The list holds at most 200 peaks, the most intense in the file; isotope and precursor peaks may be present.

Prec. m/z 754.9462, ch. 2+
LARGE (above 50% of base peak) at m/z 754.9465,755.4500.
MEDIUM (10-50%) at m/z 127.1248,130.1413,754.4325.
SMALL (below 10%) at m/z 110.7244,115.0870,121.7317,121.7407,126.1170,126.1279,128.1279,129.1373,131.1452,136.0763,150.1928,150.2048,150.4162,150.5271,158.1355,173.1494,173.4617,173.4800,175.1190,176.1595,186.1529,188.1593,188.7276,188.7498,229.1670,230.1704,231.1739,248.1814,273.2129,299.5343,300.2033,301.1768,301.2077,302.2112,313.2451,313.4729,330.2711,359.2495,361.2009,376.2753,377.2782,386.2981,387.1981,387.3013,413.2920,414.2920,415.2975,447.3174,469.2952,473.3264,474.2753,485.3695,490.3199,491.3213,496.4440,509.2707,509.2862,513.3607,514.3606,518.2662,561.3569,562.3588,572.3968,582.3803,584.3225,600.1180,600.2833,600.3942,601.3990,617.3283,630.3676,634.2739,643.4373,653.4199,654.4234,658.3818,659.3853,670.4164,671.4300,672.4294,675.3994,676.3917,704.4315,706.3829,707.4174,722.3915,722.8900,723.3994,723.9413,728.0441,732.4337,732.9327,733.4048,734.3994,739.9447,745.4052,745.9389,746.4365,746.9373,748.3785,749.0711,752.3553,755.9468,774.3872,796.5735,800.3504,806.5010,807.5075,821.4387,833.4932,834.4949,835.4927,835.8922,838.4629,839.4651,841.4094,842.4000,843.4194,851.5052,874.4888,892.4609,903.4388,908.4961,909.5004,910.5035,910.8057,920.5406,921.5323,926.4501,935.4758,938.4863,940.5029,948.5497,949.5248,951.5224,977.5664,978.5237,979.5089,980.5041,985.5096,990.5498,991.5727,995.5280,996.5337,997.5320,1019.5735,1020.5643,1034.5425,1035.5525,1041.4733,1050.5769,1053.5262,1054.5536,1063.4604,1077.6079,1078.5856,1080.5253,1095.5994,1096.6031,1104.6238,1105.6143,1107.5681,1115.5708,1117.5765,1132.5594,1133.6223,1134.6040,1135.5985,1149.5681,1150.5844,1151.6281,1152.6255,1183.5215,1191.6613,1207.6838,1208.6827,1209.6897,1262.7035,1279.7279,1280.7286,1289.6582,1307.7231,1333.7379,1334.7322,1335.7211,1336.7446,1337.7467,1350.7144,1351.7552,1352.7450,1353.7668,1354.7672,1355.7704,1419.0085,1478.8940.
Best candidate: [+229.1629]-AIVSAYNANK[+229.1629] [secure]
Calculated mass: 1507.8764 Da | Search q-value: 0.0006 | Protein: Flagellar associated protein (CHLRE_02g081050v5, A0A2K3E0J7) | Protein positions: 227-236 | Organism: Chlamydomonas reinhardtii | Residues whose order the peaks leave open: none
Matched peaks: 376.2753 y1 +K[+229.1629] | 490.3199 y2 +N | 561.3569 y3 +A | 675.3994 y4 +N | 838.4629 y5 +Y | 909.5004 y6 +A | 996.5337 y7 +S | 1095.5994 y8 +V | 1208.6827 y9 +I | 301.2077 b1 +[+229.1629]-A | 414.2920 b2 +I | 513.3607 b3 +V | 600.3942 b4 +S | 671.4300 b5 +A | 834.4949 b6 +Y | 1019.5735 b8 +NA | 1133.6223 b9 +N | 359.2495 y1-17 | 821.4387 y5-17 | 978.5237 y7-18 | 979.5089 y7-17 | 1191.6613 y9-17 | 582.3803 b4-18 | 653.4199 b5-18 | 273.2129 a1 | 386.2981 a2 | 485.3695 a3 | 572.3968 a4 | 643.4373 a5 | 806.5010 a6 | 991.5727 a8 | 745.9389 parent-18^2+ | 746.4365 parent-17^2+ | 754.9465 parent^2+ | 136.0763 Imm-Y | 230.1704 intact tag | 126.1170 reporter ion | 126.1279 reporter ion | 127.1248 reporter ion | 128.1279 reporter ion | 129.1373 reporter ion | 130.1413 reporter ion | 131.1452 reporter ion | 231.1739 intact tag iso1 | 302.2112 b1 iso1 | 377.2782 y1 iso1 | 387.3013 a2 iso1 | 415.2975 b2 iso1 | 491.3213 y2 iso1 | 514.3606 b3 iso1 | 562.3588 y3 iso1 | 601.3990 b4 iso1 | 654.4234 b5-18 iso1 | 672.4294 b5 iso1 | 746.9373 parent-17^2+ iso1 | 755.4500 parent^2+ iso1 | 755.9468 parent^2+ iso2 | 807.5075 a6 iso1 | 835.4927 b6 iso1 | 839.4651 y5 iso1 | 910.5035 y6 iso1 | 980.5041 y7-17 iso1 | 997.5320 y7 iso1 | 1096.6031 y8 iso1 | 1209.6897 y9 iso1

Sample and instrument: The sample was taken from Chlamydomonas reinhardtii. Recorded for this sample: material: extracellular vesicles from culture medium. The protease here was trypsin. For these measurements the instrument was Orbitrap Fusion and fragmentation was done by HCD.